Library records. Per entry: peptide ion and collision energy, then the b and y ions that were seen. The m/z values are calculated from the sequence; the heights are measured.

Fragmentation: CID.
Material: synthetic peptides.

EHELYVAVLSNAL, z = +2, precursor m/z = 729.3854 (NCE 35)
{267.109, 2} (b2)
{317.182, 4} (y3)
{386.187, 19} (b6²⁺)
{396.151, 3} (b3)
{404.214, 11} (y4)
{471.240, 4} (b8²⁺)
{509.235, 5} (b4)
{517.298, 44} (y5)
{527.782, 7} (b9²⁺)
{571.298, 5} (b10²⁺)
{616.366, 23} (y6)
{628.320, 8} (b11²⁺)
{663.838, 84} (b12²⁺)
{664.864, 69} (y12²⁺)
{672.299, 15} (b5)
{687.404, 20} (y7)
{771.367, 29} (b6)
{786.472, 9} (y8)
{842.404, 23} (b7)
{941.473, 100} (b8)
{949.535, 6} (y9)
{1054.557, 44} (b9)
{1141.589, 8} (b10)
{1255.632, 2} (b11)

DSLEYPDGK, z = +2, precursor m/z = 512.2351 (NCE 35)
{147.113, 1} (y1)
{203.066, 13} (b2)
{204.134, 5} (y2)
{208.611, 4} (y4²⁺)
{290.142, 1} (y5²⁺)
{316.150, 28} (b3)
{319.161, 4} (y3)
{411.206, 58} (y7²⁺)
{416.214, 44} (y4)
{445.193, 50} (b4)
{454.722, 6} (y8²⁺)
{579.277, 100} (y5)
{608.256, 23} (b5)
{705.309, 2} (b6)
{708.320, 89} (y6)
{820.336, 2} (b7)
{821.404, 35} (y7)
{877.357, 10} (b8)

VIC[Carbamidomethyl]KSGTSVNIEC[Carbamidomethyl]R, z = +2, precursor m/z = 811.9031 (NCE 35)
{335.150, 11} (y2)
{373.190, 16} (b3)
{417.213, 1} (b8²⁺)
{439.213, 2} (y7²⁺)
{464.192, 12} (y3)
{466.747, 2} (b9²⁺)
{489.737, 2} (y8²⁺)
{501.285, 5} (b4)
{518.248, 3} (y9²⁺)
{523.769, 2} (b10²⁺)
{577.276, 8} (y4)
{580.311, 2} (b11²⁺)
{588.317, 14} (b5)
{625.812, 15} (y11²⁺)
{644.832, 1} (b12²⁺)
{645.339, 6} (b6)
{691.319, 25} (y5)
{705.827, 89} (y12²⁺)
{724.847, 3} (b13²⁺)
{746.387, 9} (b7)
{762.369, 12} (y13²⁺)
{790.388, 23} (y6)
{833.419, 4} (b8)
{877.420, 27} (y7)
{932.487, 7} (b9)
{978.467, 14} (y8)
{1035.489, 49} (y9)
{1046.530, 3} (b10)
{1122.521, 100} (y10)
{1159.614, 8} (b11)
{1250.616, 15} (y11)
{1288.657, 7} (b12)
{1410.646, 9} (y12)
{1448.687, 3} (b13)

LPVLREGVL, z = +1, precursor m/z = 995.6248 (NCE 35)
{310.213, 5} (b3)
{423.297, 4} (b4)
{573.336, 6} (y5)
{579.398, 24} (b5)
{686.420, 10} (y6)
{708.440, 13} (b6)
{765.462, 8} (b7)
{785.488, 8} (y7)
{864.530, 41} (b8)
{882.541, 100} (y8)

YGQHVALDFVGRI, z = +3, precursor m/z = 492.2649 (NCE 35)
{222.650, 5} (y4²⁺)
{288.203, 1} (y2)
{296.184, 18} (y5²⁺)
{328.661, 5} (b6²⁺)
{345.224, 100} (y3)
{349.151, 2} (b3)
{353.698, 6} (y6²⁺)
{385.203, 12} (b7²⁺)
{410.240, 4} (y7²⁺)
{442.717, 53} (b8²⁺)
{444.293, 64} (y4)
{445.758, 13} (y8²⁺)
{486.210, 1} (b4)
{516.251, 49} (b9²⁺)
{563.822, 1} (y10²⁺)
{565.785, 27} (b10²⁺)
{585.278, 3} (b5)
{591.361, 33} (y5)
{594.296, 2} (b11²⁺)
{627.851, 3} (y11²⁺)
{656.315, 15} (b6)
{672.346, 14} (b12²⁺)
{706.388, 22} (y6)
{769.399, 12} (b7)
{819.472, 3} (y7)
{884.426, 19} (b8)
{1031.495, 11} (b9)